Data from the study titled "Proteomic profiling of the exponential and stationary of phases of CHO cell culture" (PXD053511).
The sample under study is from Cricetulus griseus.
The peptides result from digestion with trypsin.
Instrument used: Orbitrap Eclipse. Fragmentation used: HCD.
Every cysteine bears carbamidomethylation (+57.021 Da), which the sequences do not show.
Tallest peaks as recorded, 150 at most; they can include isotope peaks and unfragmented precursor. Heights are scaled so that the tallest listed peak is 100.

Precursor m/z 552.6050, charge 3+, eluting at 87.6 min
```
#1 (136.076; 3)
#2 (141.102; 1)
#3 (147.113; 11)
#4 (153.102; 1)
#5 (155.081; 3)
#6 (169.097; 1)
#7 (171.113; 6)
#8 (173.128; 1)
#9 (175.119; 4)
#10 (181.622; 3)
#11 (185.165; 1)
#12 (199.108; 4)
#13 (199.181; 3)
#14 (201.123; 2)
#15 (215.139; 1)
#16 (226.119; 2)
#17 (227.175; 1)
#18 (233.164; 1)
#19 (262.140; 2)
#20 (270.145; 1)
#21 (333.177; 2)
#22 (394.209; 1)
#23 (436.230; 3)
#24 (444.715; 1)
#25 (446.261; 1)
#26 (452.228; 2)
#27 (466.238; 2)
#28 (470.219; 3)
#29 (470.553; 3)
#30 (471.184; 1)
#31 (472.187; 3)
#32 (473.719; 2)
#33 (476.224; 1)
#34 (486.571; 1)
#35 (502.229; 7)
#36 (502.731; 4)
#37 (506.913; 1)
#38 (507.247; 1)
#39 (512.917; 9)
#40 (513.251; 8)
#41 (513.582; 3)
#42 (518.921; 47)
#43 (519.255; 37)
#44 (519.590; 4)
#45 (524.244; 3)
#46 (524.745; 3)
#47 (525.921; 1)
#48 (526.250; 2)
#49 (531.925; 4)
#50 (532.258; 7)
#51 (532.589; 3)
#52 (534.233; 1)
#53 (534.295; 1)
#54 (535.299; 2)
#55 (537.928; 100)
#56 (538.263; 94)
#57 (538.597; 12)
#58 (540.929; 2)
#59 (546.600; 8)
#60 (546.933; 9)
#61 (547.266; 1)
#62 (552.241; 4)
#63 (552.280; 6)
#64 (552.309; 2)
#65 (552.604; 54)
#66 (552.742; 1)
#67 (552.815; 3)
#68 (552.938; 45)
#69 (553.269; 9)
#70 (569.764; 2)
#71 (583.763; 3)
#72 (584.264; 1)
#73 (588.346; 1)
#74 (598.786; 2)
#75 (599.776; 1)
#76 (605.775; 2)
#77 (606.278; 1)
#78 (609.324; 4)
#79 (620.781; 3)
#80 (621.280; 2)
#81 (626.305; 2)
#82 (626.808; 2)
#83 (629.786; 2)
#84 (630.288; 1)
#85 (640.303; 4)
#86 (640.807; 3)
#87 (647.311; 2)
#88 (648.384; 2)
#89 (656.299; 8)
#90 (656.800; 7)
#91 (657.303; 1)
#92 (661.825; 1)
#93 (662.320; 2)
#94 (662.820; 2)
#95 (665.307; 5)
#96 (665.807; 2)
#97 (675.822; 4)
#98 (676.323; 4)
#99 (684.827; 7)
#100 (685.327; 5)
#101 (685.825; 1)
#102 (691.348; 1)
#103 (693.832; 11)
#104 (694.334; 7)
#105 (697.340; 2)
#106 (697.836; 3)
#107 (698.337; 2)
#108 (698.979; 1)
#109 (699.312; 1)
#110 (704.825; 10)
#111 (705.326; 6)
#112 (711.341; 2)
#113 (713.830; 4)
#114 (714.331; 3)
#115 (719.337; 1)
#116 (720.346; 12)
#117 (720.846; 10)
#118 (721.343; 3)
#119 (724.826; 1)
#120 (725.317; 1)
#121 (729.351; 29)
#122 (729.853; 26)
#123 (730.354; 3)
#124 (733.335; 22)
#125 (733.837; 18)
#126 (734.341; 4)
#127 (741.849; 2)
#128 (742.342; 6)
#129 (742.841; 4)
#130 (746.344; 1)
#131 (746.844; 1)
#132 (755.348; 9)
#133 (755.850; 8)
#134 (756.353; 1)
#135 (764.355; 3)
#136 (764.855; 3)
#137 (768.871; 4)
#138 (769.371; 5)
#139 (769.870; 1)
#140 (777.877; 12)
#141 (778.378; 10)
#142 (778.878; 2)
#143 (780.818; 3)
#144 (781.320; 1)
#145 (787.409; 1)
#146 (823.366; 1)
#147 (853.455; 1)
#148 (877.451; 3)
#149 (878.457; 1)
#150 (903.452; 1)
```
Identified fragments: 147.113 (y1), 262.140 (y2), 333.177 (y3), 446.261 (y4), 609.324 (y5), 693.832 (y12^2+), 729.351 (y13^2+), 486.571 (y13^3+), 777.877 (y14^2+), 518.921 (y14^3+), 199.108 (b2), 270.145 (b3), 599.776 (y10-H2O^2+), 684.827 (y12-H2O^2+), 720.346 (y13-H2O^2+), 768.871 (y14-H2O^2+), 769.371 (y14-NH3^2+), 171.113 (a2), 546.600 (precursor-H2O^3+), 546.933 (precursor-NH3^3+), 552.604 (precursor^3+), 226.119 (internal PAG), 136.076 (imm(Y)), 519.255 (y14^3+ isotope), 519.590 (y14^3+ 2nd isotope), 547.266 (precursor-NH3^3+ isotope), 552.938 (precursor^3+ isotope), 553.269 (precursor^3+ 2nd isotope), 685.327 (y12-H2O^2+ isotope), 685.825 (y12-H2O^2+ 2nd isotope), 694.334 (y12^2+ isotope), 720.846 (y13-H2O^2+ isotope), 721.343 (y13-H2O^2+ 2nd isotope), 729.853 (y13^2+ isotope), 730.354 (y13^2+ 2nd isotope), 769.870 (y14-NH3^2+ isotope), 778.378 (y14^2+ isotope), 778.878 (y14^2+ 2nd isotope)
Assignment: TPAGLQVLNDYLADK + a calcium ion in place of two protons (+37.947 Da) (site open) (highly likely, 90%)
Precursor neutral mass: 1654.793 Da